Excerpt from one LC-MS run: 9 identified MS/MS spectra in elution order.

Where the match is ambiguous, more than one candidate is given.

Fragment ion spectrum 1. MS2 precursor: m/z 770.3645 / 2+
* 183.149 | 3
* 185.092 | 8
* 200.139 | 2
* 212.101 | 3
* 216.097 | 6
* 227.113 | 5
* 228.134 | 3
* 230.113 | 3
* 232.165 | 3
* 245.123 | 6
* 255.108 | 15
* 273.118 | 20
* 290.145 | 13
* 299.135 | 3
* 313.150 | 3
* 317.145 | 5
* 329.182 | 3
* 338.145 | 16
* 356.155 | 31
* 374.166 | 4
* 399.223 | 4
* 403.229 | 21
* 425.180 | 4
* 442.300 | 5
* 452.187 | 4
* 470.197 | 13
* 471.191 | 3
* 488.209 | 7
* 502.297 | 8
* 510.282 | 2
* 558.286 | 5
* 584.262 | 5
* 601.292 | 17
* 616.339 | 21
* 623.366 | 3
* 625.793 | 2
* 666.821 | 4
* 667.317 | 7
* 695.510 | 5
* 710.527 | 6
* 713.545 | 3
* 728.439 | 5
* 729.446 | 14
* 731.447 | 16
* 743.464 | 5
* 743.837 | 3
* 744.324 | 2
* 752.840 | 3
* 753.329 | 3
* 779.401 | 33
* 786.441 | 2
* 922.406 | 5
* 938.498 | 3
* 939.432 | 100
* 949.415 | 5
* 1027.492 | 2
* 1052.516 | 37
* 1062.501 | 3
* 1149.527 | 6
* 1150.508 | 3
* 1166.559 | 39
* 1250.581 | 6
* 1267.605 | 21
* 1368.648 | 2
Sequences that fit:
1. [Carbamyl]-GATTNIC[Carbamidomethyl]YNVLDR (prob. 99%)
Modified residues: carbamylation on the N-terminus and carbamidomethylation on C7
From protein: Acetyl-coenzyme A synthetase, cytoplasmic (ACSS2, Q9NR19)
Order taken from the database: G1-A2, D12-R13
Marked peaks: 200.139: int NI-CO | 216.097: int TN | 228.134: int NI | 245.123: a3 | 255.108: b3-H2O | 273.118: b3 | 290.145: y2 | 299.135: int TTN-H2O | 317.145: int TTN | 329.182: int TNI | 356.155: b4-H2O | 374.166: b4 | 403.229: y3 | 470.197: b5-H2O | 488.209: b5 | 502.297: y4 | 584.262: b6-NH3 | 601.292: b6 | 616.339: y5 | 625.793: y10-NH3^2 | 779.401: y6 | 922.406: y7-NH3 | 939.432: y7 | 1052.516: y8 | 1149.527: y9-NH3 | 1166.559: y9 | 1250.581: b11 | 1267.605: y10 | 1368.648: y11

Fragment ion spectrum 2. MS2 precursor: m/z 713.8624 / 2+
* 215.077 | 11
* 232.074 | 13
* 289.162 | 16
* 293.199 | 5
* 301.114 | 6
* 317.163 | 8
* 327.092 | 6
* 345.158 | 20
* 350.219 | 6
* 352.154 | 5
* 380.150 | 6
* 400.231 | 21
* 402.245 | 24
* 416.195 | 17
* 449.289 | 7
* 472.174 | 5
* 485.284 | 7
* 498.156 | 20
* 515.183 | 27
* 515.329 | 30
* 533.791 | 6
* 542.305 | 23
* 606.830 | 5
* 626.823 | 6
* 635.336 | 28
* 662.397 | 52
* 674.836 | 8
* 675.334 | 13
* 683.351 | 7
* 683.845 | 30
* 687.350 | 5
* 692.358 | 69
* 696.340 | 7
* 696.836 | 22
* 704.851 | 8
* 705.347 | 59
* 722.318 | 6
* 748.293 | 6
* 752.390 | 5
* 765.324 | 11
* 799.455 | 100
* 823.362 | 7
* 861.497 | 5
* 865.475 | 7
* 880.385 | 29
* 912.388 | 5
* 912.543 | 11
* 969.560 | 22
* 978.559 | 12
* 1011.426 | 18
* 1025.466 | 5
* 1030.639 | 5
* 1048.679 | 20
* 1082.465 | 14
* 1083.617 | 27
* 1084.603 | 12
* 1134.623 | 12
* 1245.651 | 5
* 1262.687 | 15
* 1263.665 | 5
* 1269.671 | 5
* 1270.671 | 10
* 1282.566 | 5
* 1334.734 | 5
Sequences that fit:
1. [Carbamyl]-NGENGIHFLLNR (prob. 99%)
Modified residues: carbamylation on the N-terminus
From protein: G-rich sequence factor 1 (GRSF1, Q12849)
Order taken from the database: N11-R12
Marked peaks: 215.077: b2 | 289.162: y2 | 301.114: int GEN | 327.092: b3-NH3 | 400.231: y6^2 | 402.245: y3 | 485.284: y8^2 | 498.156: b5-NH3 | 515.183: b5 | 515.329: y4 | 533.791: y9-NH3^2 | 542.305: y9^2 | 606.830: y10^2 | 626.823: y11-NH3^2 | 635.336: y11^2 | 662.397: y5 | 704.851: prec-H2O^2 | 705.347: prec-NH3^2 | 748.293: b7-NH3 | 765.324: b7 | 799.455: y6 | 912.388: b8 | 912.543: y7 | 969.560: y8 | 1269.671: y11

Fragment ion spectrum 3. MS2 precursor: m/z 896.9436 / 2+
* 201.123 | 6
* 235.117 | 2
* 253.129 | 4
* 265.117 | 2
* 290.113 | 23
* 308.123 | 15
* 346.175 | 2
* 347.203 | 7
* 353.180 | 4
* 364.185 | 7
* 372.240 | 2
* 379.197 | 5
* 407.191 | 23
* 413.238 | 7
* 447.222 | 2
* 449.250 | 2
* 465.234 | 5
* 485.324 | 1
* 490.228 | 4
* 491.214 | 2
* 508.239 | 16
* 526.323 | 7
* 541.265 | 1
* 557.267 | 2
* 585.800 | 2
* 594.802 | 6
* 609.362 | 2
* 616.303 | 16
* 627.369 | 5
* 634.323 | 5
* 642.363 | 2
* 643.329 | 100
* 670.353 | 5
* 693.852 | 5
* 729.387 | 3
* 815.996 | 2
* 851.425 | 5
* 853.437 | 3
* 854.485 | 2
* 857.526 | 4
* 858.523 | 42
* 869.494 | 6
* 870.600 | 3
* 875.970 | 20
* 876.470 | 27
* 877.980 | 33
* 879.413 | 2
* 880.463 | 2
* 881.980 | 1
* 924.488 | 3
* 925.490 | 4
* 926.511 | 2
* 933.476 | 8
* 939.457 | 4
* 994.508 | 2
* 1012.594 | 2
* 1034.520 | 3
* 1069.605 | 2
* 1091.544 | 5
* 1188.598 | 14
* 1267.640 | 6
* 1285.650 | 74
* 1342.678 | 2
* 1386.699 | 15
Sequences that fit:
1. [Carbamyl]-TYVTPPGTGFLPGDTAR (prob. 99%)
Modified residues: carbamylation on the N-terminus
From protein: tRNA N6-adenosine threonylcarbamoyltransferase (OSGEP, Q9NPF4)
Order taken from the database: T1-Y2, G9-F10, P12-D14, T15-R17
Marked peaks: 201.123: int VT | 290.113: b2-H2O | 308.123: b2 | 346.175: int YVT-H2O | 347.203: y3 | 353.180: int TPPG | 364.185: int YVT | 379.197: a3 | 407.191: b3 | 490.228: b4-H2O | 508.239: b4 | 557.267: int PPGTGF | 585.800: y12-H2O^2 | 594.802: y12^2 | 616.303: y6 | 634.323: y13-H2O^2 | 643.329: y13^2 | 693.852: y14^2 | 729.387: y7 | 933.476: y9 | 1034.520: y10 | 1091.544: y11 | 1188.598: y12 | 1267.640: y13-H2O | 1285.650: y13 | 1386.699: y14

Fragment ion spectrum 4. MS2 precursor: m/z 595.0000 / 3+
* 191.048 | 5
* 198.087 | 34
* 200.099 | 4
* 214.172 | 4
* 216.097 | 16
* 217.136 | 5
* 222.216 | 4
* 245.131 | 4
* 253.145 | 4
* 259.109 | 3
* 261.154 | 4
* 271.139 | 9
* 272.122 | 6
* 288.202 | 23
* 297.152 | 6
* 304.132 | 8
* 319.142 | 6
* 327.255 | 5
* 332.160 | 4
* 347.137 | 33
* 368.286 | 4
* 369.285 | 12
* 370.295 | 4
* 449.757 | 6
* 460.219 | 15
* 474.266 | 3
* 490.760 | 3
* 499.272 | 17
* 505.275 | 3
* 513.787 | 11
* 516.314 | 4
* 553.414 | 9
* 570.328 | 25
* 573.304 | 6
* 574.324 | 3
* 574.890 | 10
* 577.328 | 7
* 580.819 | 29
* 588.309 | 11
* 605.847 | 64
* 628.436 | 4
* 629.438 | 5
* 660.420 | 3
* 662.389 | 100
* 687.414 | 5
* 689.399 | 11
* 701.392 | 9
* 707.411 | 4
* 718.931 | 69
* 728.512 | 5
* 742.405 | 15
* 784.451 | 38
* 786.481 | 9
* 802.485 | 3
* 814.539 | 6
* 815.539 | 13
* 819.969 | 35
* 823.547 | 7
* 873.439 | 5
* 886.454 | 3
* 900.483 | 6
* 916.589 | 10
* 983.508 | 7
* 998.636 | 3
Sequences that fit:
1. [Carbamyl]-TAMLLALQRPELVER (prob. 99%)
Modified residues: carbamylation on the N-terminus
From protein: sn-1-specific diacylglycerol lipase ABHD11 (ABHD11, Q8NFV4)
Order taken from the database: P10-E11, L12-R15
Marked peaks: 198.087: b2-H2O | 216.097: b2 | 217.136: int ML-CO | 245.131: int ML | 319.142: a3 | 347.137: b3 | 449.757: y7^2 | 460.219: b4 | 505.275: y8-NH3^2 | 513.787: y8^2 | 516.314: y4 | 570.328: y9^2 | 573.304: b5 | 605.847: y10^2 | 662.389: y11^2 | 718.931: y12^2 | 742.405: y6 | 784.451: y13^2 | 819.969: y14^2

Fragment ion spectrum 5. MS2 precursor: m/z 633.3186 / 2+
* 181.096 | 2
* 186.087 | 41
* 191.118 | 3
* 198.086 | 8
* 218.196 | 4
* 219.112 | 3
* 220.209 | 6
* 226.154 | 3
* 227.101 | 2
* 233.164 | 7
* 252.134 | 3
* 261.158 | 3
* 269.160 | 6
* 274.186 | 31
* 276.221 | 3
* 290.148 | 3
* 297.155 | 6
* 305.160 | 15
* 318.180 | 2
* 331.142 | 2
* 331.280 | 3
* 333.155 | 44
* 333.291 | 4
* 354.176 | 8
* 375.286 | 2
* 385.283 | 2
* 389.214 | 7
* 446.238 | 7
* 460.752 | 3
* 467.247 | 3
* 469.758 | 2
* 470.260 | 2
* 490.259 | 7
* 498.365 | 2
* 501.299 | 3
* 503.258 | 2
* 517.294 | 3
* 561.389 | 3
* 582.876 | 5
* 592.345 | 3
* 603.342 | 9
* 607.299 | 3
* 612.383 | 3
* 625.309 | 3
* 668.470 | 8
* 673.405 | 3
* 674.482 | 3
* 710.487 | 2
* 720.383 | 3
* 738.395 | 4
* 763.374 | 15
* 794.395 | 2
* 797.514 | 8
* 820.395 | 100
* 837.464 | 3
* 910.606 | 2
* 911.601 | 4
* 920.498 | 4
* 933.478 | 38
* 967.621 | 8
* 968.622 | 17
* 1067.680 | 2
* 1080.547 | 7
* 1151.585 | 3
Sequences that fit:
1. [Carbamyl]-AAFLGC[Carbamidomethyl]LTDVR (prob. 99%)
Modified residues: carbamylation on the N-terminus and carbamidomethylation on C6
From protein: Vacuolar protein sorting-associated protein 51 homolog (VPS51, Q9UID3)
Order taken from the database: V10-R11
Marked peaks: 186.087: b2 | 191.118: int AF-CO | 219.112: int AF | 233.164: int FL-CO | 261.158: int FL | 274.186: y2 | 305.160: a3 | 318.180: int FLG | 331.142: int LGC[Carbamidomethyl] | 333.155: b3 | 389.214: y3 | 446.238: b4 | 467.247: y8^2 | 490.259: y4 | 503.258: b5 | 603.342: y5 | 763.374: y6 | 820.395: y7 | 933.478: y8 | 1080.547: y9 | 1151.585: y10

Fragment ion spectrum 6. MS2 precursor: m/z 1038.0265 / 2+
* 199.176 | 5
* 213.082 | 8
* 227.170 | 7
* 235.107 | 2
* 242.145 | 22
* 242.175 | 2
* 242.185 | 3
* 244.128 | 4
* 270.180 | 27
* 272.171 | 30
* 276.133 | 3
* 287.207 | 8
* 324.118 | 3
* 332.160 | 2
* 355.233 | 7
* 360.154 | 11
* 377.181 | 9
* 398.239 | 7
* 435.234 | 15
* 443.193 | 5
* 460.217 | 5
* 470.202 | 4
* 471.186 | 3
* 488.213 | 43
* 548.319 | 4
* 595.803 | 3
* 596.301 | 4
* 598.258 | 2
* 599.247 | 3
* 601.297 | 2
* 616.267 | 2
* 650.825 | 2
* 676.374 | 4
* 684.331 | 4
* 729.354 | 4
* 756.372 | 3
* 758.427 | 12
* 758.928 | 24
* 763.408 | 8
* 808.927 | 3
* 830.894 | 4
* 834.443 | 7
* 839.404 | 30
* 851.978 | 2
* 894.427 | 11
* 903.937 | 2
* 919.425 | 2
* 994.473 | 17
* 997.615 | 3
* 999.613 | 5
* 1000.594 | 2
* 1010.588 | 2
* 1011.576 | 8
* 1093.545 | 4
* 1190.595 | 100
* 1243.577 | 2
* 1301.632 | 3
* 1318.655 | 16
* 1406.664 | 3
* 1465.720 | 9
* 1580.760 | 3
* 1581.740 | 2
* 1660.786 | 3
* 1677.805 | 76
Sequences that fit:
1. [Carbamyl]-LLQPDFQPVC[Carbamidomethyl]ASQLYPR (prob. 90%)
Modified residues: carbamylation on the N-terminus and carbamidomethylation on C10
From protein: Dynactin subunit 4 (DCTN4, Q9UJW0)
Order taken from the database: L1-L2, P16-R17
Marked peaks: 242.185: a2 | 270.180: b2 | 272.171: y2 | 276.133: int FQ | 360.154: int PDF | 398.239: b3 | 435.234: y3 | 488.213: int QPDF | 548.319: y4 | 595.803: y10^2 | 596.301: y10^2+i | 650.825: y11-H2O^2 | 676.374: y5 | 684.331: int PDFQPV | 763.408: y6 | 830.894: y14-NH3^2 | 834.443: y7 | 839.404: y14^2 | 894.427: y15-H2O^2 | 994.473: y8 | 1093.545: y9 | 1190.595: y10 | 1301.632: y11-NH3 | 1318.655: y11 | 1465.720: y12 | 1580.760: y13 | 1660.786: y14-NH3 | 1677.805: y14

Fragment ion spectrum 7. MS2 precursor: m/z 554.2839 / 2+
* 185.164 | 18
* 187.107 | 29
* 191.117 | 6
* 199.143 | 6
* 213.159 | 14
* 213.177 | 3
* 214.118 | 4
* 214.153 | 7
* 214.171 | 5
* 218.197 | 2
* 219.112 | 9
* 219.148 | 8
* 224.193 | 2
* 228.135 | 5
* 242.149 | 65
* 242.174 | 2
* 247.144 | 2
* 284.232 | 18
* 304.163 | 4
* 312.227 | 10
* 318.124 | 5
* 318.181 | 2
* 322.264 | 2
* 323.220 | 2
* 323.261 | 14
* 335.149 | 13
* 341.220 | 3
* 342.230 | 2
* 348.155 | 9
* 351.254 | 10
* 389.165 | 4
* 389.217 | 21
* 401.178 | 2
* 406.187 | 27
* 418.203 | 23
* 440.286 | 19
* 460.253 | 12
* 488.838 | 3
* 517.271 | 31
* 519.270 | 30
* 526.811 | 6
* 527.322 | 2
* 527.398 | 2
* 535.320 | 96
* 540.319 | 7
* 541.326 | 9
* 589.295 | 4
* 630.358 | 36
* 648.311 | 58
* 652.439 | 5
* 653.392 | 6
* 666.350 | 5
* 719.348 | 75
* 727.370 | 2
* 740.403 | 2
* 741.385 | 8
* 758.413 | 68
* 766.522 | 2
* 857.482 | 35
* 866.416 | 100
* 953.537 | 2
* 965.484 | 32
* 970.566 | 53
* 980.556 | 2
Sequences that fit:
1. [Carbamyl]-VVFAELAC[Carbamidomethyl]R (prob. 99%)
Modified residues: carbamylation on the N-terminus and carbamidomethylation on C8
From protein: ATP-binding cassette sub-family F member 1 (ABCF1, Q8NE71)
Order taken from the database: C8-R9
Marked peaks: 191.117: int FA-CO | 214.153: a2 | 219.112: int FA | 219.148: int VF-CO | 242.149: b2 | 247.144: int VF | 318.124: y2-NH3 | 318.181: int VFA | 335.149: y2 | 348.155: int FAE | 389.217: b3 | 406.187: y3 | 460.253: b4 | 519.270: y4 | 589.295: b5 | 648.311: y5 | 719.348: y6 | 866.416: y7 | 965.484: y8

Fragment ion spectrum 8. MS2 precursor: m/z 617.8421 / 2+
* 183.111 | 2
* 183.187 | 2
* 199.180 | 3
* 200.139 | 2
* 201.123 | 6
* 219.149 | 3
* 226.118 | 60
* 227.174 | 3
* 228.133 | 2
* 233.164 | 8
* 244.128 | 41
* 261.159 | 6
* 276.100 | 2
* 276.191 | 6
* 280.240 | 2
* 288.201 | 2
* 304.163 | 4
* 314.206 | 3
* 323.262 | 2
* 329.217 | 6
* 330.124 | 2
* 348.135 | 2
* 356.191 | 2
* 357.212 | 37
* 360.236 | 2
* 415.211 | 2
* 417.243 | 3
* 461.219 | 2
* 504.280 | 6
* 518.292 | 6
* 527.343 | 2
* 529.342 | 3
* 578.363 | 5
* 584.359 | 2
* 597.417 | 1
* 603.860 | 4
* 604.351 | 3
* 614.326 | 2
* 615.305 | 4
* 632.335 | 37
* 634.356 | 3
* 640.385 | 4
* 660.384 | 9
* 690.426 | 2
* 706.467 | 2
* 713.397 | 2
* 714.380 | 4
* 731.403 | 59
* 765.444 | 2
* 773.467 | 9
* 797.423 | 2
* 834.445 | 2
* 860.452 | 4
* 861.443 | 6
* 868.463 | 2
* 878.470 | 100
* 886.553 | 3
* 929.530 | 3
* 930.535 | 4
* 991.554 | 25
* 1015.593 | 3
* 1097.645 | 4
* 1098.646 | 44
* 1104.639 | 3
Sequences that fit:
1. [Carbamyl]-SLLFVNTLER (prob. 99%)
Modified residues: carbamylation on the N-terminus
From protein: Probable ATP-dependent RNA helicase DDX56 (DDX56, Q9NY93)
Order taken from the database: E9-R10
Marked peaks: 199.180: int LL-CO | 226.118: b2-H2O | 227.174: int LL | 233.164: int LF-CO | 244.128: b2 | 261.159: int LF | 304.163: y2 | 329.217: a3 | 357.212: b3 | 417.243: y3 | 504.280: b4 | 518.292: y4 | 614.326: y5-H2O | 615.305: y5-NH3 | 632.335: y5 | 713.397: y6-H2O | 714.380: y6-NH3 | 731.403: y6 | 860.452: y7-H2O | 861.443: y7-NH3 | 878.470: y7 | 991.554: y8 | 1104.639: y9

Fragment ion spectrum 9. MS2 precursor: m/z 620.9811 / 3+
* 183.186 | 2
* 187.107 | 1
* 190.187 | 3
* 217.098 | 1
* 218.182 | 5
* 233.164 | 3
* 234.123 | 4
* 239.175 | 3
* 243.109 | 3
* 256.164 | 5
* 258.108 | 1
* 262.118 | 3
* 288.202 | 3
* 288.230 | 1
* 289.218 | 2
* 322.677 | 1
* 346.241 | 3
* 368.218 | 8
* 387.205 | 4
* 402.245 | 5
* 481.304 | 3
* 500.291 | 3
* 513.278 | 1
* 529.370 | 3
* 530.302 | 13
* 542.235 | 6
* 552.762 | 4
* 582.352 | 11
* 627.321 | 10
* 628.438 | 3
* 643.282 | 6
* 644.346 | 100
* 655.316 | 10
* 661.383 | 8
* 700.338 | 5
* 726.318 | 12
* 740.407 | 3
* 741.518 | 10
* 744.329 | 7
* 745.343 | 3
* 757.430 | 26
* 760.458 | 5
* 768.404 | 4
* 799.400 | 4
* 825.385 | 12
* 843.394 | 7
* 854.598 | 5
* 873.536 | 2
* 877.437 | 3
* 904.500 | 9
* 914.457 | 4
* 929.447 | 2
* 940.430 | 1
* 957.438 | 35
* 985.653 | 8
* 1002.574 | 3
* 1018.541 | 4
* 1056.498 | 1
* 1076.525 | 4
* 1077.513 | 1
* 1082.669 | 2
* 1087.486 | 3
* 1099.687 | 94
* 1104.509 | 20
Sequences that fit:
1. [Carbamyl]-DVFHTTVNFINQNLR (prob. 99%)
Modified residues: carbamylation on the N-terminus
From protein: BH3-interacting domain death agonist (BID, P55957)
Order taken from the database: D1-V2, F3-H4, L14-R15
Marked peaks: 234.123: int NF-CO | 243.109: int NQ | 258.108: b2 | 262.118: int NF | 288.202: y2 | 322.677: y5^2 | 402.245: y3 | 513.278: y4-NH3 | 530.302: y4 | 542.235: b4 | 552.762: b9^2 | 627.321: y5-NH3 | 643.282: b5 | 644.346: y5 | 726.318: b6-H2O | 740.407: y6-NH3 | 744.329: b6 | 757.430: y6 | 825.385: b7-H2O | 843.394: b7 | 904.500: y7 | 929.447: a8 | 957.438: b8 | 1018.541: y8 | 1087.486: b9-NH3 | 1104.509: b9

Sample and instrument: The sample material stems from Homo sapiens. The study examines how HER2-positive BT-474 breast cancer cells respond to the kinase inhibitor lapatinib and how kinome reprogramming and signalling rewiring arise in an established lapatinib-resistant cell line model. Proteome, kinome and phosphoproteome were profiled by mass spectrometry in three biological replicates. Experimental condition: strain: BT-474; material: cultured breast cancer cells; extract: full proteome, hydrophilic strong anion exchange fractionation; fraction: 6. The peptides result from digestion with trypsin. Fragmentation technique: HCD.